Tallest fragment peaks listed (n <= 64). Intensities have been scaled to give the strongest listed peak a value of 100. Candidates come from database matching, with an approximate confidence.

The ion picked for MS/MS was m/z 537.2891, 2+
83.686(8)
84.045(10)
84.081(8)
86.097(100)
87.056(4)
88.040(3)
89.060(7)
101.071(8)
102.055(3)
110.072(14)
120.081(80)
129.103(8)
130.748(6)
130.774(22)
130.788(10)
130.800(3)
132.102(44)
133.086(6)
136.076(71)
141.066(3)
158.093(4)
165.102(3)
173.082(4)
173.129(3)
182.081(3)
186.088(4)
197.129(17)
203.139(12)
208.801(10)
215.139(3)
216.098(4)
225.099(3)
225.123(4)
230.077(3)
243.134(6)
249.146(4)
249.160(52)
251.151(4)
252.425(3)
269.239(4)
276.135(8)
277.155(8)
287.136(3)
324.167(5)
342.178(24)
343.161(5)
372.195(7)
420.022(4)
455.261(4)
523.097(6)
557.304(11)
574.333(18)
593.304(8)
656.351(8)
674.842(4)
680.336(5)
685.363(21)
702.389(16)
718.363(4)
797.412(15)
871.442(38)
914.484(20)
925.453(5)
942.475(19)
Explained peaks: 132.10 [y1+], 203.14 [y2+], 574.33 [y5+], 702.39 [y6+], 225.12 [b2+], 372.20 [b3+], 656.35 [b5+], 871.44 [b7+], 942.48 [b8+], 557.30 [y5-NH3+], 685.36 [y6-NH3+], 925.45 [b8-NH3+], 84.05 [a1+], 197.13 [a2+], 914.48 [a8+], 158.09 [int. NA-CO], 186.09 [int. NA], 216.10 [int. TN], 276.14 [int. FQ], 287.14 [int. TNA], 86.10 [immonium L/I], 87.06 [immonium N], 101.07 [immonium Q], 120.08 [immonium F]
Assignment: (pyro)-QLFQRTNAL
How sure: confident, 98%
Modifications: cyclisation to pyroglutamate on the N-terminus; Precursor error: -2.7 ppm; Backbone bonds with an ion: 6 of 8; Order not shown by the fragments: Q1-L2, T6-N7

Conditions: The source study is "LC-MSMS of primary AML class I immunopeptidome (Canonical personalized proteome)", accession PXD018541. Taxon: Homo sapiens. Conditions of this sample: material: leukemic blasts; clinical group: acute myeloid leukemia; extract: MHC class I peptides. The peptides under study were measured in the absence of a protease digestion step. Spectra were acquired on Q Exactive HF.